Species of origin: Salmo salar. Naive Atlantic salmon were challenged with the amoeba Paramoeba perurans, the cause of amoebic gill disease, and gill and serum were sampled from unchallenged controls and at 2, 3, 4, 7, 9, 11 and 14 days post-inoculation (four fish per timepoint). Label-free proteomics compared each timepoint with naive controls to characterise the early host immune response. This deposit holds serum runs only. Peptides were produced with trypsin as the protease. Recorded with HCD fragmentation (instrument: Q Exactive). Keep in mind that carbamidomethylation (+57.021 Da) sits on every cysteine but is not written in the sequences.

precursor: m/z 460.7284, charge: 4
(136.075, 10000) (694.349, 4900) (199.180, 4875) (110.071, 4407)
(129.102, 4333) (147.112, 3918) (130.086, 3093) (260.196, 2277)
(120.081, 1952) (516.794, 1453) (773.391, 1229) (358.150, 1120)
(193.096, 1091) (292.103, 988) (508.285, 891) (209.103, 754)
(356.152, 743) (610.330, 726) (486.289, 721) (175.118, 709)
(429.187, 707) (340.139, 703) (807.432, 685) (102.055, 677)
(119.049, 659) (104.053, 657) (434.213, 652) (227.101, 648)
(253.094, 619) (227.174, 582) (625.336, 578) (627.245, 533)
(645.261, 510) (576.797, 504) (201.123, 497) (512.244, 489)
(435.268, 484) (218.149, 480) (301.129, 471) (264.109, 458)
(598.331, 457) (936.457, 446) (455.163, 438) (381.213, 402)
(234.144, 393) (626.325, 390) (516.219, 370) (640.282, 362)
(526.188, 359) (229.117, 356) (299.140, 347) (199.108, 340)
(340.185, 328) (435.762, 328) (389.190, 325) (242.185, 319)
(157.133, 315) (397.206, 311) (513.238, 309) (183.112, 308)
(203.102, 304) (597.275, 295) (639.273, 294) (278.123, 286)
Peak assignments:
| m/z | ion |
|---|---|
| 147.112 | y1 |
| 260.196 | y2 |
| 486.289 | y4 |
| 516.794 | y8++ |
| 598.331 | y9++ |
| 358.150 | b3 |
| 429.187 | b4 |
| 516.219 | b5 |
| 645.261 | b6 |
| 129.102 | y1-H2O |
| 130.086 | y1-NH3 |
| 242.185 | y2-H2O |
| 508.285 | y8-NH3++ |
| 340.139 | b3-H2O |
| 627.245 | b6-H2O |
| 193.096 | a2 |
| 199.108 | PE-CO internal |
| 209.103 | HA internal |
| 227.101 | PE internal |
| 301.129 | YH internal |
| 340.185 | IPE internal |
| 434.213 | YNR internal |
| 597.275 | YYNR internal |
| 102.055 | immonium E |
| 110.071 | immonium H |
| 136.075 | immonium Y |
Rank 1: GYHASEYYNRIPELK (0.99)
PTMs: none | Elemental formula: C84H122N22O25 | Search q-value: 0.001 | Protein match: Alpha-1,4 glucan phosphorylase (pygma, A0A1S3L2W8) | Location: 727-741 | Protein's organism: Salmo salar | Measured neutral mass: 1838.884 Da